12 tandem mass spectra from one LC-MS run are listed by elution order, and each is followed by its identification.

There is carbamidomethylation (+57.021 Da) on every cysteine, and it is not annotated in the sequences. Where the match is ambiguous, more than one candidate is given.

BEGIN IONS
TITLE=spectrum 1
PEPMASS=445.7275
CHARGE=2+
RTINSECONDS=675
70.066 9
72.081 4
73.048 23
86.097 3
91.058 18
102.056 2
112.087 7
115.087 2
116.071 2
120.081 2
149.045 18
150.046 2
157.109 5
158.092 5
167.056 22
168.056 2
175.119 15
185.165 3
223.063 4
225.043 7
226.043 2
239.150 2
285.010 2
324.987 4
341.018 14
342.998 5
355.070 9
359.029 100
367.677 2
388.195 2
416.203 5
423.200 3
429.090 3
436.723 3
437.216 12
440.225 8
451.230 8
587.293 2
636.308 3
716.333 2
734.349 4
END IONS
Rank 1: RPADFER (confident)
Elemental formula: C38H59N13O12
Theoretical neutral mass: 889.4406 Da
Matched intensity: 26%
Neutral mass: 889.440 Da
Ions assigned:
m/z 70.066: immonium P
m/z 102.056: immonium E
m/z 112.087: immonium R-NH3
m/z 120.081: immonium F
m/z 157.109: y1-H2O
m/z 158.092: y1-NH3
m/z 175.119: y1
m/z 367.677: y6^2
m/z 423.200: b4-NH3
m/z 436.723: precursor-H2O^2
m/z 437.216: precursor-NH3^2
m/z 440.225: b4
m/z 451.230: y3
m/z 587.293: b5
m/z 716.333: b6
m/z 734.349: y6

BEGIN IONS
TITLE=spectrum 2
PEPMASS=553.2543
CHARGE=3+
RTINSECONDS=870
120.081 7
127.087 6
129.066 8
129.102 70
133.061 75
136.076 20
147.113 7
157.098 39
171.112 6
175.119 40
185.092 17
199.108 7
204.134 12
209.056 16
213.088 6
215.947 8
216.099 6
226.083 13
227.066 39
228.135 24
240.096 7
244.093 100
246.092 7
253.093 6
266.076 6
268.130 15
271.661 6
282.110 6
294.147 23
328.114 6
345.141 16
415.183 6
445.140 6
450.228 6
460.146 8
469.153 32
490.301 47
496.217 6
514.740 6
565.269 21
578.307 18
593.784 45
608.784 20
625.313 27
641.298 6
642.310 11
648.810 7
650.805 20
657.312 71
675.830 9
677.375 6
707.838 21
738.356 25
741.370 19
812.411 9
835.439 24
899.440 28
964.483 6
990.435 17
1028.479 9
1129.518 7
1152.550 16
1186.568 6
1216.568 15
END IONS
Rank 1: DQTPSTESAYQM(+15.99)KR (confident)
Elemental formula: C67H108N20O27S
Theoretical neutral mass: 1656.7413 Da
Matched intensity: 48%
Neutral mass: 1656.741 Da
Ions assigned:
m/z 136.076: immonium Y
m/z 171.112: internal-TP-CO
m/z 175.119: y1
m/z 185.092: internal-PS
m/z 199.108: internal-TP
m/z 216.099: a2
m/z 226.083: b2-H2O
m/z 227.066: b2-NH3
m/z 244.093: b2
m/z 328.114: b3-NH3
m/z 345.141: b3
m/z 415.183: internal-PSTE
m/z 450.228: y7^2
m/z 514.740: y8^2
m/z 565.269: y9^2
m/z 578.307: y4
m/z 608.784: y10^2
m/z 625.313: y11-CH4SO^2
m/z 657.312: y11^2
m/z 677.375: y5-CH4SO
m/z 707.838: y12^2
m/z 741.370: y5
m/z 812.411: y6
m/z 835.439: y7-CH4SO
m/z 899.440: y7
m/z 964.483: y8-CH4SO
m/z 1028.479: y8
m/z 1216.568: y10
Apparently also in the isolation window: GVAMNPVDHPHGGGEGK (3+), giving y1 147.113, b2 157.098, y2 204.134, b3 228.135, y7 641.298, y8 738.356, y10 990.435

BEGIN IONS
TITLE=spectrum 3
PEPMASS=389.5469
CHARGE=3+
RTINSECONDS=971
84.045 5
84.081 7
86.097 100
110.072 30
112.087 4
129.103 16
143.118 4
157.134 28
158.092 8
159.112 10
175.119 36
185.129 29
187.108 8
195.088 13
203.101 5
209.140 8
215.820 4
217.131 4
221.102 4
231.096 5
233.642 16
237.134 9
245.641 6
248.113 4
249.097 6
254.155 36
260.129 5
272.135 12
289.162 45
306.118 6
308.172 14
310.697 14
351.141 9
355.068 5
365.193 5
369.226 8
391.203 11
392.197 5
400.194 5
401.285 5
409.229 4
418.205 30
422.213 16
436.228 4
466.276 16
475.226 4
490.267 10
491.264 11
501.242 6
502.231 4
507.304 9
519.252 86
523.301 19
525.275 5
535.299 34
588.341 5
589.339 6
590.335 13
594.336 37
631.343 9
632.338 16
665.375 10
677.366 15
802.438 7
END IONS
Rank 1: VQHGLITENR (confident)
Elemental formula: C49H83N17O16
Theoretical neutral mass: 1165.6204 Da
Matched intensity: 55%
Neutral mass: 1165.619 Da
Ions assigned:
m/z 84.045: immonium E-H2O
m/z 86.097: immonium L/I
m/z 110.072: immonium H
m/z 112.087: immonium R-NH3
m/z 158.092: y1-NH3
m/z 175.119: y1
m/z 195.088: internal-HG
m/z 203.101: internal-TE-CO
m/z 231.096: internal-TE
m/z 260.129: y4^2
m/z 272.135: y2-NH3
m/z 289.162: y2
m/z 308.172: internal-HGL
m/z 365.193: b3
m/z 400.194: y3-H2O
m/z 418.205: y3
m/z 422.213: b4
m/z 436.228: internal-QHGL
m/z 501.242: y4-H2O
m/z 502.231: y4-NH3
m/z 507.304: a5
m/z 519.252: y4
m/z 525.275: y9-H2O^2
m/z 535.299: b5
m/z 632.338: y5
m/z 802.438: y7

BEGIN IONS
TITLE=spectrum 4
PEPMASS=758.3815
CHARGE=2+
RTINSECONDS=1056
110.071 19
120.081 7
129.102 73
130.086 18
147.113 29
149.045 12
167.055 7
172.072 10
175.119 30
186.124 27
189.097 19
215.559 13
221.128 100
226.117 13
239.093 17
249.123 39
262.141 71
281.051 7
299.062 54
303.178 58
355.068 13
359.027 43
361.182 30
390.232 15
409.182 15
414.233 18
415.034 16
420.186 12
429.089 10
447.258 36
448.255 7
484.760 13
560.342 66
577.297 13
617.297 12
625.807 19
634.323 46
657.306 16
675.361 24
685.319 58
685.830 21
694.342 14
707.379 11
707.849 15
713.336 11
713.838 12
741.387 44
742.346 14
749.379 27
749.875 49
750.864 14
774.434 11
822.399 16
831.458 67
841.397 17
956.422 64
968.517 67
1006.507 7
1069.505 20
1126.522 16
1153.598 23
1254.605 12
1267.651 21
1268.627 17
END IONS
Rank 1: TFNGQHGVDLGKDK (confident)
Elemental formula: C65H102N20O22
Theoretical neutral mass: 1514.7478 Da
Matched intensity: 68%
Neutral mass: 1514.748 Da
Ions assigned:
m/z 110.071: immonium H
m/z 120.081: immonium F
m/z 129.102: y1-H2O
m/z 130.086: y1-NH3
m/z 147.113: y1
m/z 172.072: internal-NG
m/z 186.124: internal-GK
m/z 221.128: a2
m/z 249.123: b2
m/z 262.141: y2
m/z 390.232: y3
m/z 409.182: internal-HGVD
m/z 414.233: internal-DLGK
m/z 420.186: b4
m/z 447.258: y4
m/z 484.760: y9^2
m/z 560.342: y5
m/z 577.297: y11^2
m/z 625.807: y12-NH3^2
m/z 634.323: y12^2
m/z 657.306: a6
m/z 675.361: y6
m/z 685.319: b6
m/z 707.849: y13^2
m/z 749.379: precursor-H2O^2
m/z 749.875: precursor-NH3^2
m/z 774.434: y7
m/z 831.458: y8
m/z 841.397: b8
m/z 956.422: b9
m/z 968.517: y9
m/z 1069.505: b10
m/z 1126.522: b11
m/z 1153.598: y11
m/z 1254.605: b12
m/z 1267.651: y12

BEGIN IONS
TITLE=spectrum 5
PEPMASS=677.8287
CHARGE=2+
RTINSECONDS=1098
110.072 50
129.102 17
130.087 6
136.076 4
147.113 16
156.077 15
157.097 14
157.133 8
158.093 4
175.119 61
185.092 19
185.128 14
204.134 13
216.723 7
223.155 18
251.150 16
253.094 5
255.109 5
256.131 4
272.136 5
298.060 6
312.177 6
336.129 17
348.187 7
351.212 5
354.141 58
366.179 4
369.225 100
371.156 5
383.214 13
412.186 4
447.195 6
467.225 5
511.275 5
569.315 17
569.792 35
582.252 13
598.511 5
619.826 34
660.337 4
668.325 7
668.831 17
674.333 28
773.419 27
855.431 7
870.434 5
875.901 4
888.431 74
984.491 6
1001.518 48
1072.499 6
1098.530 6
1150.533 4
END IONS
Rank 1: TDHLDVYQAHR (confident)
Elemental formula: C58H87N19O19
Theoretical neutral mass: 1353.6426 Da
Matched intensity: 55%
Neutral mass: 1353.643 Da
Ions assigned:
m/z 110.072: immonium H
m/z 136.076: immonium Y
m/z 158.093: y1-NH3
m/z 175.119: y1
m/z 223.155: internal-HL-CO
m/z 251.150: internal-HL
m/z 253.094: internal-DH
m/z 312.177: y2
m/z 336.129: b3-H2O
m/z 354.141: b3
m/z 366.179: internal-DHL
m/z 383.214: y3
m/z 467.225: b4
m/z 511.275: y4
m/z 569.792: y9^2
m/z 582.252: b5
m/z 668.831: precursor-H2O^2
m/z 674.333: y5
m/z 888.431: y7
m/z 984.491: y8-NH3
m/z 1001.518: y8

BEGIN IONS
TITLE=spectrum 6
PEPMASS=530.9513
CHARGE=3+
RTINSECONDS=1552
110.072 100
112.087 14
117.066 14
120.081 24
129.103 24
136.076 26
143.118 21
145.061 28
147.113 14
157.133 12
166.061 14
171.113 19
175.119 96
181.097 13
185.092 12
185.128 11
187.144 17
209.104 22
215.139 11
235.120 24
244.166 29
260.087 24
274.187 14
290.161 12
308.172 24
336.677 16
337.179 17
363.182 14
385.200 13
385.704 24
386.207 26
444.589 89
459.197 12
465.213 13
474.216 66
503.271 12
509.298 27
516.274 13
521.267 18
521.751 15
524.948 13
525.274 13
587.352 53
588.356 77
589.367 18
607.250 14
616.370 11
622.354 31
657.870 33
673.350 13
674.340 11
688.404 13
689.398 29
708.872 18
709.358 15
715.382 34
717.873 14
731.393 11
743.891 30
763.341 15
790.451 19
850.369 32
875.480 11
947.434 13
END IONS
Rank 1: SGDASRPTIFRVER (fairly confident)
Elemental formula: C67H111N23O22
Theoretical neutral mass: 1589.8274 Da
Matched intensity: 37%
Neutral mass: 1589.832 Da
Ions assigned:
m/z 112.087: immonium R-NH3
m/z 117.066: a2
m/z 120.081: immonium F
m/z 145.061: b2
m/z 175.119: y1
m/z 260.087: b3
m/z 386.207: y3-NH3
m/z 444.589: y11^3
m/z 509.298: y8^2
m/z 524.948: precursor-H2O^3
m/z 525.274: precursor-NH3^3
m/z 587.352: y9^2
m/z 622.354: y10-NH3^2
m/z 657.870: y11-NH3^2
m/z 708.872: b13^2
m/z 715.382: y12-NH3^2
m/z 743.891: y13-NH3^2

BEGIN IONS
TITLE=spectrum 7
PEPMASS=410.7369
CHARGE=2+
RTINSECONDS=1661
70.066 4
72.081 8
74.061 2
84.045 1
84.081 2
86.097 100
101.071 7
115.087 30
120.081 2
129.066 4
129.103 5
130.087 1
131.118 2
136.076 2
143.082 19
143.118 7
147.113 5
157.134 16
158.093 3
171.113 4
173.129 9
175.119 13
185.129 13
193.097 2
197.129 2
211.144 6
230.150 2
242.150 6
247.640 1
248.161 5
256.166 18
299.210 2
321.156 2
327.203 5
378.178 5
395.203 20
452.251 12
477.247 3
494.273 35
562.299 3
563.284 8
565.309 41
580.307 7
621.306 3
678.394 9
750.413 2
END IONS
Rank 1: AALAVGYR (confident)
Elemental formula: C37H61N11O10
Theoretical neutral mass: 819.4603 Da
Matched intensity: 77%
Neutral mass: 819.459 Da
Ions assigned:
m/z 72.081: immonium V
m/z 86.097: immonium L/I
m/z 115.087: a2
m/z 136.076: immonium Y
m/z 143.082: b2
m/z 143.118: internal-AV-CO
m/z 157.134: internal-AL-CO
m/z 158.093: y1-NH3
m/z 171.113: internal-AV
m/z 175.119: y1
m/z 185.129: internal-AL
m/z 247.640: y4^2
m/z 256.166: b3
m/z 299.210: a4
m/z 321.156: y2-NH3
m/z 327.203: b4
m/z 378.178: y3-NH3
m/z 395.203: y3
m/z 477.247: y4-NH3
m/z 494.273: y4
m/z 565.309: y5
m/z 678.394: y6
Apparently also in the isolation window: AGLQGFTK (2+), giving b2 129.066, y1 147.113, b3 242.150, y2 248.161, y4 452.251, y5 580.307, y7 750.413

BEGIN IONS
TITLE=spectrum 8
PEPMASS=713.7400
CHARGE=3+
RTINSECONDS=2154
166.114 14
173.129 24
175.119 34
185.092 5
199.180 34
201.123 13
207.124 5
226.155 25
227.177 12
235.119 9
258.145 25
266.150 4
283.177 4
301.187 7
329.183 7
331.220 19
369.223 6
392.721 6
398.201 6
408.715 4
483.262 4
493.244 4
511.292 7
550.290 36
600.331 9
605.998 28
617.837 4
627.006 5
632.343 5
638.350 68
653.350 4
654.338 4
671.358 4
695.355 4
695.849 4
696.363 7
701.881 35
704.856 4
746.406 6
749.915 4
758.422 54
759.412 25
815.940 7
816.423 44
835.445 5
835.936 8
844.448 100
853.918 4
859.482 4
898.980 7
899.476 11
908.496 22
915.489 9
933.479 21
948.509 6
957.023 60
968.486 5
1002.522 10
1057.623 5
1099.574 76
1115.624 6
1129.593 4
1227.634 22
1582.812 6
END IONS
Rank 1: LIPKGDLPAHLAELPQDRR (confident)
Elemental formula: C95H159N29O27
Theoretical neutral mass: 2138.1960 Da
Matched intensity: 55%
Neutral mass: 2138.198 Da
Ions assigned:
m/z 166.114: y2^2
m/z 175.119: y1
m/z 199.180: a2
m/z 226.155: internal-PK
m/z 227.177: b2
m/z 283.177: internal-PKG
m/z 331.220: y2
m/z 392.721: y6^2
m/z 398.201: internal-PKGD
m/z 605.998: y16^3
m/z 617.837: y10^2
m/z 638.350: y17^3
m/z 653.350: y11^2
m/z 654.338: y5-NH3
m/z 671.358: y5
m/z 701.881: y12^2
m/z 749.915: y13-NH3^2
m/z 758.422: y13^2
m/z 815.940: y14^2
m/z 835.445: y15-H2O^2
m/z 835.936: y15-NH3^2
m/z 844.448: y15^2
m/z 908.496: y16^2
m/z 948.509: y17-NH3^2
m/z 957.023: y17^2

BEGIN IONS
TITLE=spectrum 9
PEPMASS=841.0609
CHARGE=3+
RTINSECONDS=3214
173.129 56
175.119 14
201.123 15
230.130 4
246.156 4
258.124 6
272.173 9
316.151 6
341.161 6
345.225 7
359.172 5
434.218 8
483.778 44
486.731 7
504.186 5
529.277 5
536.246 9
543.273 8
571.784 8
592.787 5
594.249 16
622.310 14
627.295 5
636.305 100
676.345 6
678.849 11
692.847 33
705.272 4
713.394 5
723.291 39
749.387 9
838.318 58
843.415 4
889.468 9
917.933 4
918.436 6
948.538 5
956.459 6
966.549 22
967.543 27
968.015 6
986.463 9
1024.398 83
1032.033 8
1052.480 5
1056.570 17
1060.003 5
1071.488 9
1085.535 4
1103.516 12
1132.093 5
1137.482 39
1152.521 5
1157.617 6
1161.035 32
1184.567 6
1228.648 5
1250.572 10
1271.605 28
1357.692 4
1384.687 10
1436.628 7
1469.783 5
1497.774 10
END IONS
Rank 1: TVDSFHRELGEILWDECGMAR (confident)
Elemental formula: C108H165N31O35S2
Theoretical neutral mass: 2520.1526 Da
Matched intensity: 70%
Neutral mass: 2520.161 Da
Ions assigned:
m/z 173.129: a2
m/z 175.119: y1
m/z 201.123: b2
m/z 246.156: y2
m/z 316.151: b3
m/z 434.218: y4
m/z 486.731: b8^2
m/z 504.186: y8-NH3^2
m/z 543.273: b9^2
m/z 571.784: b10^2
m/z 594.249: y5
m/z 627.295: b11-H2O^2
m/z 636.305: b11^2
m/z 692.847: b12^2
m/z 723.291: y6
m/z 749.387: b13^2
m/z 838.318: y7
m/z 843.415: b7
m/z 917.933: y15^2
m/z 918.436: y15^2 iso1
m/z 986.463: y16^2
m/z 1024.398: y8
m/z 1060.003: y17^2
m/z 1085.535: b9
m/z 1103.516: y18^2
m/z 1137.482: y9
m/z 1152.521: y19-NH3^2
m/z 1161.035: y19^2
m/z 1250.572: y10
m/z 1271.605: b11
m/z 1384.687: b12
m/z 1436.628: y12
m/z 1469.783: a13
m/z 1497.774: b13
Apparently also in the isolation window: WATVEGVAEIIGPDDPRPGVDAVR (3+), giving b2 258.124, y3 345.225, b3 359.172, y7 713.394, y9 966.549

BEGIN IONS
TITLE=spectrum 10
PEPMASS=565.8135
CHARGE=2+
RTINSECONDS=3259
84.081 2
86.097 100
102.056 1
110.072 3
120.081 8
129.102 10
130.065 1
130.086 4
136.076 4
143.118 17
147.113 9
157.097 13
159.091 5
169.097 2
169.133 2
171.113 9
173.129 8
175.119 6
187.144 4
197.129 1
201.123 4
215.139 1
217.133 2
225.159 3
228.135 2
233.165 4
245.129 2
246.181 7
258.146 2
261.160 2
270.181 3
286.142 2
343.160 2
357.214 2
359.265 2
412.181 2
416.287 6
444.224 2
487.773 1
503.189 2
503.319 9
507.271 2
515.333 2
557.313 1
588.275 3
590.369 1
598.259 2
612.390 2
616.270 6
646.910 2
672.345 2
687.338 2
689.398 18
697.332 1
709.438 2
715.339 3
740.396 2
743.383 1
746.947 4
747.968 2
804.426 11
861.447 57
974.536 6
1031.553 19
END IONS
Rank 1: VGIGDWSGLVK (confident)
Elemental formula: C52H83N13O15
Theoretical neutral mass: 1129.6132 Da
Matched intensity: 77%
Neutral mass: 1129.612 Da
Ions assigned:
m/z 84.081: immonium K-NH3
m/z 86.097: immonium L/I
m/z 129.102: a2
m/z 130.086: y1-NH3
m/z 143.118: internal-GI-CO
m/z 147.113: y1
m/z 157.097: b2
m/z 159.091: immonium W
m/z 171.113: internal-GI
m/z 228.135: internal-GIG
m/z 246.181: y2
m/z 258.146: internal-SGL
m/z 270.181: b3
m/z 286.142: internal-IGD
m/z 343.160: internal-GIGD
m/z 357.214: internal-SGLV
m/z 359.265: y3
m/z 416.287: y4
m/z 444.224: internal-WSGL
m/z 487.773: y9^2
m/z 503.319: y5
m/z 507.271: y10-H2O^2
m/z 689.398: y6
m/z 697.332: b7-H2O
m/z 715.339: b7
m/z 804.426: y7
m/z 861.447: y8
m/z 974.536: y9
m/z 1031.553: y10

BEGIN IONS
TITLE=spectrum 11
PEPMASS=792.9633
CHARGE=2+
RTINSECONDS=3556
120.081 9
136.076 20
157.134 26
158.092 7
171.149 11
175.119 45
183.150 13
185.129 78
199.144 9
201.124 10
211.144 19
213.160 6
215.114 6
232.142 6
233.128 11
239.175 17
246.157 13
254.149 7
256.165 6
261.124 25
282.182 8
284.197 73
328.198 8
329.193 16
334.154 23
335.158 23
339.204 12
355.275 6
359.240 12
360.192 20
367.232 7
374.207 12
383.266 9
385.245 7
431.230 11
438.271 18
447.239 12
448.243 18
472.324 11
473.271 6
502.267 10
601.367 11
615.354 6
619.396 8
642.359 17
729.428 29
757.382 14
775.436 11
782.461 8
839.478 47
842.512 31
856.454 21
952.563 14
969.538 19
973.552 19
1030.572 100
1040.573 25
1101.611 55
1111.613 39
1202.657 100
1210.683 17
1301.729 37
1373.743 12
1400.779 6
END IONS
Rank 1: ALVVTAGMIQEILAR (confident)
Elemental formula: C70H125N19O20S
Theoretical neutral mass: 1583.9069 Da
Matched intensity: 54%
Neutral mass: 1583.912 Da
Ions assigned:
m/z 157.134: a2
m/z 158.092: y1-NH3
m/z 171.149: internal-VV-CO
m/z 175.119: y1
m/z 185.129: b2
m/z 199.144: internal-VV
m/z 201.124: internal-VT
m/z 213.160: internal-LV
m/z 246.157: y2
m/z 284.197: b3
m/z 359.240: y3
m/z 383.266: b4
m/z 472.324: y4
m/z 601.367: y5
m/z 642.359: y12-H2O^2
m/z 729.428: y6
m/z 842.512: y7
m/z 973.552: y8
m/z 1030.572: y9
m/z 1101.611: y10
m/z 1202.657: y11
m/z 1301.729: y12

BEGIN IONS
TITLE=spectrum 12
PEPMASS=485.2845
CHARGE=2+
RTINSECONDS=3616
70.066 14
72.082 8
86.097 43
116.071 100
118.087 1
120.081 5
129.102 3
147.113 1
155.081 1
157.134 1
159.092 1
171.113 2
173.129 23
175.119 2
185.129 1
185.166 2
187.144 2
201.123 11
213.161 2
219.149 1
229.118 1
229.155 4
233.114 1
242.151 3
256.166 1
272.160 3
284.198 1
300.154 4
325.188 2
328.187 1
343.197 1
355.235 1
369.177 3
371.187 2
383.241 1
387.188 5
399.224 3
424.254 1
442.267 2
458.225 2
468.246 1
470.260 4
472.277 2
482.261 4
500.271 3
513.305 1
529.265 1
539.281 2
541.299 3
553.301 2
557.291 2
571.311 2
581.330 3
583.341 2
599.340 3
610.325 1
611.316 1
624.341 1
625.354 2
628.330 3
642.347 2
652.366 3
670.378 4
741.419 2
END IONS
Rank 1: SLADIVAALP (confident)
Elemental formula: C44H76N10O14
Theoretical neutral mass: 968.5542 Da
Matched intensity: 81%
Neutral mass: 968.554 Da
Ions assigned:
m/z 70.066: immonium P
m/z 72.082: immonium V
m/z 86.097: immonium L/I
m/z 116.071: y1
m/z 157.134: internal-LA-CO
m/z 171.113: internal-VA
m/z 173.129: a2
m/z 185.129: internal-LA
m/z 185.166: internal-IV-CO
m/z 201.123: b2
m/z 213.161: internal-IV
m/z 229.118: internal-DI
m/z 229.155: y2
m/z 242.151: internal-VAA
m/z 256.166: internal-AAL
m/z 272.160: b3
m/z 284.198: internal-IVA
m/z 300.154: internal-LAD
m/z 328.187: internal-DIV
m/z 355.235: internal-IVAA
m/z 369.177: b4-H2O
m/z 387.188: b4
m/z 399.224: internal-ADIV
m/z 472.277: a5
m/z 482.261: b5-H2O
m/z 500.271: b5
m/z 581.330: b6-H2O
m/z 599.340: b6
m/z 652.366: b7-H2O
m/z 670.378: b7
m/z 741.419: b8

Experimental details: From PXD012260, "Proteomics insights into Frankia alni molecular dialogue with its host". Organism of origin: Frankia alni ACN14a. Proteomic profiling of the nitrogen-fixing actinobacterium Frankia alni ACN14a to define proteins involved in its molecular dialogue with its actinorhizal plant host. Conditions of this sample: strain: ACN14a. The proteins underwent trypsin digestion. Instrument used: Q Exactive.